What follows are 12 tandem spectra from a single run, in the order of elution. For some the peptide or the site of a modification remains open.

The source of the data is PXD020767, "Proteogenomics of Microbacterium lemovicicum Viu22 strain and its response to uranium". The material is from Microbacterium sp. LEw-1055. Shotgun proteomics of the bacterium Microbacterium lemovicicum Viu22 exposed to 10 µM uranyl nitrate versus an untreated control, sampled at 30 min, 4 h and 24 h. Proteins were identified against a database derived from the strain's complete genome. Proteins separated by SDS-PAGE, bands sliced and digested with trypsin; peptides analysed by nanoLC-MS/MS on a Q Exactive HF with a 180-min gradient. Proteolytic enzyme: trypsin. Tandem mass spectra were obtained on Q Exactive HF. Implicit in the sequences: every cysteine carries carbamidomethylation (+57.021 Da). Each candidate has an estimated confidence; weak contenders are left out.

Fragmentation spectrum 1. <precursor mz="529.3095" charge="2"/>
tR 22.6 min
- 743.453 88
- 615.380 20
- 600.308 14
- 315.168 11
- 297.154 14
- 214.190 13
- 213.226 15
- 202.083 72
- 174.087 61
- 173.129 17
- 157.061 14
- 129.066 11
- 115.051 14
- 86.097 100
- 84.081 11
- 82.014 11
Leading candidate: NSLGAAQLRK 60%; alternatively something unlisted 40%
Annotation: 743.453 y7, 202.083 b2, 315.168 b3, 297.154 b3-18, 174.087 a2, 129.066 internal GA, 84.081 imm K-17, 86.097 imm L/I

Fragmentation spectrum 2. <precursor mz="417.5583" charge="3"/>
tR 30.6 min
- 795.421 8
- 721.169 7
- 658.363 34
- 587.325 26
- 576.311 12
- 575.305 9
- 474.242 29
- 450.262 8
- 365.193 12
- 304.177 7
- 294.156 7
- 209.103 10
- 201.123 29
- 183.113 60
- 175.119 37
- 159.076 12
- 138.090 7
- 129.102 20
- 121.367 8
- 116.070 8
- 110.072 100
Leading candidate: EVAGVHALGGGGAR 90%
Annotation: 175.119 y1, 474.242 y6, 587.325 y7, 658.363 y8, 795.421 y9, 201.123 a2, 209.103 internal HA, 294.156 internal GVH, 365.193 internal AGVH, 110.072 imm H

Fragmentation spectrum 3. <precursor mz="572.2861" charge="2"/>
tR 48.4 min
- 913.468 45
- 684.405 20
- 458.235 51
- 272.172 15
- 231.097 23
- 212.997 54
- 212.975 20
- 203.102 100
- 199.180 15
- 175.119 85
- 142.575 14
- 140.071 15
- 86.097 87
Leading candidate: TEGGDLLPADR 90%
Annotation: 175.119 y1, 458.235 y4, 684.405 y6, 913.468 y9, 231.097 b2, 203.102 a2, 86.097 imm L/I

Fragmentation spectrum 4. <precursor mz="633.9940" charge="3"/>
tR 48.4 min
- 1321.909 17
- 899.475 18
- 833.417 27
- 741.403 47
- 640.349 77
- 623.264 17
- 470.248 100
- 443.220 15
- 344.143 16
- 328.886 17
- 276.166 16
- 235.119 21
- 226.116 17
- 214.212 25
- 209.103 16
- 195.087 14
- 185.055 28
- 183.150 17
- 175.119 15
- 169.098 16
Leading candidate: DDLAAHPLPAGTTGIGHTR 90%
Annotation: 175.119 y1, 276.166 y2, 470.248 y4, 640.349 y6, 741.403 y7, 899.475 y9, 344.143 b3, 833.417 b8, 169.098 internal PA, 195.087 internal GH, 209.103 internal AH, 226.116 internal PAG, 235.119 internal HP

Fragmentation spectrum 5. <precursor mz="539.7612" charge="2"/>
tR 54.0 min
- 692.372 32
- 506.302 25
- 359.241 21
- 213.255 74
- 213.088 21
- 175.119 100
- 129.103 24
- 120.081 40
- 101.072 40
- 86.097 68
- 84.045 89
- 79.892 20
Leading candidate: EEQDAFALR 99%
Annotation: 175.119 y1, 359.241 y3, 506.302 y4, 692.372 y6, 84.045 imm E-18, 86.097 imm L/I, 101.072 imm Q, 120.081 imm F

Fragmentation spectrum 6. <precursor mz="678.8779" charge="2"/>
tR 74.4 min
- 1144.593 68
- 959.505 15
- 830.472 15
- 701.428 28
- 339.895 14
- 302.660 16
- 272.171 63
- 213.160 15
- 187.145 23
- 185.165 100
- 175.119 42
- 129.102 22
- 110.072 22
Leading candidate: VIGQEEAIAALSR 90%
Annotation: 175.119 y1, 701.428 y7, 830.472 y8, 959.505 y9, 1144.593 y11, 213.160 b2, 185.165 a2

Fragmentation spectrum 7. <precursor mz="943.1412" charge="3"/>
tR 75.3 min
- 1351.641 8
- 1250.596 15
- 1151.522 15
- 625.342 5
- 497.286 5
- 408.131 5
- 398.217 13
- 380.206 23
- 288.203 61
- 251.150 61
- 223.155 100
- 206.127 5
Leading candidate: HIFVQLVDDSKGHTVASASTMEADLR 90%
Annotation: 288.203 y2, 1151.522 y11, 1250.596 y12, 1351.641 y13, 251.150 b2, 398.217 b3, 497.286 b4, 625.342 b5, 380.206 b3-18, 223.155 a2

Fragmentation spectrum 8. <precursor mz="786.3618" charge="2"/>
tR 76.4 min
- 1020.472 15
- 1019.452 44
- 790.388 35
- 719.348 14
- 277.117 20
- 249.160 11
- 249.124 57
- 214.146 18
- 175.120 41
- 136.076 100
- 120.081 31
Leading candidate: EFYINDAGVQMER 90%
Annotation: 175.120 y1, 719.348 y6, 790.388 y7, 1019.452 y9, 277.117 b2, 249.124 a2, 120.081 imm F, 136.076 imm Y

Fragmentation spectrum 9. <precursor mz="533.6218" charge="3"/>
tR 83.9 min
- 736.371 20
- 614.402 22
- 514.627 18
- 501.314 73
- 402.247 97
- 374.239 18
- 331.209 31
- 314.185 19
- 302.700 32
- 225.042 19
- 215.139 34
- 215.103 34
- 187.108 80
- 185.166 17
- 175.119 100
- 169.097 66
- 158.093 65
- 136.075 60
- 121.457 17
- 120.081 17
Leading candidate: VDDAGRLEEIVAGVR 90%
Annotation: 175.119 y1, 331.209 y3, 402.247 y4, 501.314 y5, 614.402 y6, 215.103 b2, 158.093 y1-17, 314.185 y3-17, 187.108 a2

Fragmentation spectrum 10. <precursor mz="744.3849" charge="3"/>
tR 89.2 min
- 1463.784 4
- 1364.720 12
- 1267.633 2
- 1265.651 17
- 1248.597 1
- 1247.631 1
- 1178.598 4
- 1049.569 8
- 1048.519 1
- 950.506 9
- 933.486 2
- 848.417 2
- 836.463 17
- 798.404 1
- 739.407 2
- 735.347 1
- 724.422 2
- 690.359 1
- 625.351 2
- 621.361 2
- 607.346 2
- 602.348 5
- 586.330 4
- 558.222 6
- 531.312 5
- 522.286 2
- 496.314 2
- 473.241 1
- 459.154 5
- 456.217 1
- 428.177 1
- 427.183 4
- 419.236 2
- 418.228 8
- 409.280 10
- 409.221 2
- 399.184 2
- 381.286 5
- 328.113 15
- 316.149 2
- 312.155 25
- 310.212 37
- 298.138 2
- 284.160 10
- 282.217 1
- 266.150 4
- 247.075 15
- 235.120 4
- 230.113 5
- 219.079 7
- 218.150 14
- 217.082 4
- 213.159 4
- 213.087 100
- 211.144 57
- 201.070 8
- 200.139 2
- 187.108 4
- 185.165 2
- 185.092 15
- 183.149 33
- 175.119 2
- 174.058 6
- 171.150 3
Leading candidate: MDPDVPLVVSEVNPHAIAEAK 99%
Annotation: 218.150 y2, 418.228 y4, 531.312 y5, 602.348 y6, 739.407 y7, 836.463 y8, 950.506 y9, 1049.569 y10, 1178.598 y11, 1265.651 y12, 1364.720 y13, 1463.784 y14, 247.075 b2, 459.154 b4, 558.222 b5, 200.139 y2-18, 933.486 y9-17, 1247.631 y12-18, 219.079 a2, 298.138 internal VSE-18, 310.212 internal VPL, 312.155 internal PDV, 316.149 internal VSE, 328.113 internal DPD, 409.280 internal VPLV, 419.236 internal PHAI, 427.183 internal DPDV, 496.314 internal PLVVS, 621.361 internal PDVPLV, 625.351 internal PLVVSE

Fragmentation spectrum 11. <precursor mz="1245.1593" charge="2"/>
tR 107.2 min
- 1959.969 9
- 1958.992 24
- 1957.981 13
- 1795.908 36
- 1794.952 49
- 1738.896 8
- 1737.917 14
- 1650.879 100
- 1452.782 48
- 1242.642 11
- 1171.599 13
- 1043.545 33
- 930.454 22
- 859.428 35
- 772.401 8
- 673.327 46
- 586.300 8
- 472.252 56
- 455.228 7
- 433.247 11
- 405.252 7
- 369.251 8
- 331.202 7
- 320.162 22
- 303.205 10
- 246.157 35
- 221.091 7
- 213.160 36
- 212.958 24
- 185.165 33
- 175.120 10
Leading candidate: VLVGYYGSPTPLAQLASVSNPEAR 99%
Annotation: 175.120 y1, 246.157 y2, 472.252 y4, 586.300 y5, 673.327 y6, 772.401 y7, 859.428 y8, 930.454 y9, 1043.545 y10, 1171.599 y11, 1242.642 y12, 1452.782 y14, 1650.879 y16, 1737.917 y17, 1794.952 y18, 1957.981 y19, 213.160 b2, 369.251 b4, 455.228 y4-17, 185.165 a2, 221.091 internal GY, 320.162 internal VGY, 433.247 internal LVGY, 1958.992 y19 isotope

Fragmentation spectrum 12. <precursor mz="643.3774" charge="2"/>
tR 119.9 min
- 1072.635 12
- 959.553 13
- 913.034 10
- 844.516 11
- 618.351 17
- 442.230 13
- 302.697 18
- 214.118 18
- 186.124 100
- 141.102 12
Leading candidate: NVLDLLALTTGR 90%
Annotation: 618.351 y6, 844.516 y8, 959.553 y9, 1072.635 y10, 214.118 b2, 442.230 b4, 186.124 a2